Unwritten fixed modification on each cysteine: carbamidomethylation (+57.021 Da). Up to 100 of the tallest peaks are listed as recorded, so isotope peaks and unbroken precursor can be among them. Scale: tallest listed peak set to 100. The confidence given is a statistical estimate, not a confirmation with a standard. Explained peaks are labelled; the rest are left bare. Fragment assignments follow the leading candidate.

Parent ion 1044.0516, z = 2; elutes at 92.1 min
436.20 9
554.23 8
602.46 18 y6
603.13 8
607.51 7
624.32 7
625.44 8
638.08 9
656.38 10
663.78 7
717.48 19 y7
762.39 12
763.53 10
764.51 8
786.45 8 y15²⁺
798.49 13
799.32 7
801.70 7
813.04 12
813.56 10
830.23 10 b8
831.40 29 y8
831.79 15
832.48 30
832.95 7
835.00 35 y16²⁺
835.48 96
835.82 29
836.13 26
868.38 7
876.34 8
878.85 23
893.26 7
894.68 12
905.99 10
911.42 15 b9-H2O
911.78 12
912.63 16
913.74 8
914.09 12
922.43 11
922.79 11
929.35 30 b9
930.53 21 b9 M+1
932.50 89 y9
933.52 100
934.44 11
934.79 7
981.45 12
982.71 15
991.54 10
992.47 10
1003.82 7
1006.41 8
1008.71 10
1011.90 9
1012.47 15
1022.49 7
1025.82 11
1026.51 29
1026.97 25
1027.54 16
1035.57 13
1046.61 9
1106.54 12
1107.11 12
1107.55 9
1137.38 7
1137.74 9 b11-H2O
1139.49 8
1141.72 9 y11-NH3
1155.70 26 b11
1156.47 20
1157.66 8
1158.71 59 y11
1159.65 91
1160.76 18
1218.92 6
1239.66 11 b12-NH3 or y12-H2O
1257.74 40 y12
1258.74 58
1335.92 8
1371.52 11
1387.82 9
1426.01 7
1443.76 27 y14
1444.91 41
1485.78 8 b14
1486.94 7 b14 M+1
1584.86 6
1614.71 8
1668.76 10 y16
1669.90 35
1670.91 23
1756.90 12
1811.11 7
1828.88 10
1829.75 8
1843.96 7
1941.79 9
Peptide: MISSPQGEVIITNDGATILK - 0.99
Modified residues: none
Elemental formula: C90H155N23O31S
Calculated mass: 2086.0980 Da
Mass error: -4.5 ppm
Bonds covered: 9 of 19
Species: Prymnesium parvum
Precursor neutral mass: 2086.089 Da
Order taken from the database: M1-S4, G7-E8, G15-K20

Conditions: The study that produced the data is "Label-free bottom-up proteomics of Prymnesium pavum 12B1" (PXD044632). Source organism: Prymnesium parvum. Experimental condition: strain: 12B1; material: lyophilized cell pellet; extract: tryptic peptides (urea/SDS lysate). Protease for the digest: trypsin. Acquisition details: instrument Orbitrap Fusion, fragmentation CID. Fragment m/z values are accurate only to about 0.5.